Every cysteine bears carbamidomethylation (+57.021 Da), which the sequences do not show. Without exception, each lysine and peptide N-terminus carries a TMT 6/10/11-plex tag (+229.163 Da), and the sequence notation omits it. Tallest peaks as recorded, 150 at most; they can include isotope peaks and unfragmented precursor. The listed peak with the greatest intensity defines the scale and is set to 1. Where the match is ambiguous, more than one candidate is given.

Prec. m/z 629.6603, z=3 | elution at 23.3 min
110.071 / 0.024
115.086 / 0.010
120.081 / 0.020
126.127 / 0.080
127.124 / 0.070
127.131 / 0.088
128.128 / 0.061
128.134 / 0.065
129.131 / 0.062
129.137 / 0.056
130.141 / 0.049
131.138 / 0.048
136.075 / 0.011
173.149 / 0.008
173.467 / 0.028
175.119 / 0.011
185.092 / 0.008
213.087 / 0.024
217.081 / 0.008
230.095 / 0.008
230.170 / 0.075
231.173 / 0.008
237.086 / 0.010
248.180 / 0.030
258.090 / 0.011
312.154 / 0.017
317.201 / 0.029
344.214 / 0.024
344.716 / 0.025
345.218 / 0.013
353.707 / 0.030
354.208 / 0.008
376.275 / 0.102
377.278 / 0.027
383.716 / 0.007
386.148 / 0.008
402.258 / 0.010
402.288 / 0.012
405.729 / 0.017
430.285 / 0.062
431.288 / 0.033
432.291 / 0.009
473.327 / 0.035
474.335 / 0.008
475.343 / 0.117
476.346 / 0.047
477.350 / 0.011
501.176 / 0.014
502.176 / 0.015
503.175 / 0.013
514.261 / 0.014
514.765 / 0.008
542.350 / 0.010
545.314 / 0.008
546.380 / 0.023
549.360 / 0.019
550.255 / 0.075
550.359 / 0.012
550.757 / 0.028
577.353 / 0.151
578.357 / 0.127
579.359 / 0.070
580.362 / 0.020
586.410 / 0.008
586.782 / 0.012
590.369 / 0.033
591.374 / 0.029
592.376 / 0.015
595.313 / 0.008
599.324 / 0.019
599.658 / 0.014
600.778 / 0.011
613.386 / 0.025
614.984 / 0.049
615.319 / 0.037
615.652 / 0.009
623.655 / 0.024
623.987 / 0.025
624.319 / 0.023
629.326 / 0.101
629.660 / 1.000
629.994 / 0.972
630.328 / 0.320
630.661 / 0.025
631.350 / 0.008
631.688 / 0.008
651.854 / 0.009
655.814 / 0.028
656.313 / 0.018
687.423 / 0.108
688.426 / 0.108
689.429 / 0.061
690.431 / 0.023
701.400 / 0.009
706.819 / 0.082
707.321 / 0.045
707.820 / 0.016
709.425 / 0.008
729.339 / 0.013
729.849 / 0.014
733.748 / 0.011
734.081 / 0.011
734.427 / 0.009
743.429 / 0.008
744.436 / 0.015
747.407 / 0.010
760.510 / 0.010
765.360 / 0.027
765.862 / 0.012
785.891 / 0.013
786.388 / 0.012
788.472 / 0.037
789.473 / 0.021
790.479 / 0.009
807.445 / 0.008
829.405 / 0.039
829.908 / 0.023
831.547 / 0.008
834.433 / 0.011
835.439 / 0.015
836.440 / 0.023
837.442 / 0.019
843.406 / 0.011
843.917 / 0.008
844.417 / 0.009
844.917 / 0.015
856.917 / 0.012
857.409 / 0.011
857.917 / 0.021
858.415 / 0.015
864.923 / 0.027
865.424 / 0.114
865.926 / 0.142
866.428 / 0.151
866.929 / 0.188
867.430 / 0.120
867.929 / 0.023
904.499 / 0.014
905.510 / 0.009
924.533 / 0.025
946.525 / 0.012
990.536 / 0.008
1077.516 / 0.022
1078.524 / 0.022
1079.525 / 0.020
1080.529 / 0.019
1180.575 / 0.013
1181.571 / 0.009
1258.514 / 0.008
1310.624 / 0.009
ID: SIFPCQDTPDVK, carrying a sodium ion in place of a proton (+21.982 Da) at an undetermined site
Match probability: 90%
Taxon: Chaetomium thermophilum
What each peak is:
y1 376.275
y2 475.343
y3 590.369
y4 687.423
y4(2+) 344.214
y5 788.472
y9 1310.624
y9(2+) 655.814
y11(2+) 785.891
b1 317.201
b2 430.285
b3 577.353
b5 834.433
a2 402.288
a3 549.360
prec-H2O(3+) 623.655
prec(3+) 629.660
internal-PDV 312.154
internal-PCQ 386.148
immonium F 120.081
whole tag 230.170
reporter ion 126.127
reporter ion 127.124
reporter ion 127.131
reporter ion 128.128
reporter ion 128.134
reporter ion 129.131
reporter ion 129.137
reporter ion 130.141
reporter ion 131.138
whole tag iso1 231.173
y1 iso1 377.278
b2 iso1 431.288
b2 iso2 432.291
y2 iso1 476.346
y2 iso2 477.350
a3 iso1 550.359
prec-H2O(3+) iso1 623.987
prec-H2O(3+) iso2 624.319
prec(3+) iso1 629.994
prec(3+) iso2 630.328
prec(3+) iso3 630.661
y9(2+) iso1 656.313
y11(2+) iso1 786.388
y5 iso1 789.473
y5 iso2 790.479

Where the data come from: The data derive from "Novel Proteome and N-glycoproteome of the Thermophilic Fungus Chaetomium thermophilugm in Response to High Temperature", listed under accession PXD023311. Organism: Thermochaetoides thermophila. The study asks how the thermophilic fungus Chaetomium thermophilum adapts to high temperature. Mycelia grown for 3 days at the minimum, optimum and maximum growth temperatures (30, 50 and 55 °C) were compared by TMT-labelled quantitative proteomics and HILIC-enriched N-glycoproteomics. Recorded for this sample: strain: CGMCC 3.17990; material: mycelium; medium: CCM medium; time: 3 days growth; temperature: 30, 50 and 55 °C mixed in one TMT set; fraction: 1. Digestion was done with trypsin. Note that the data were acquired on Q Exactive Plus with HCD fragmentation.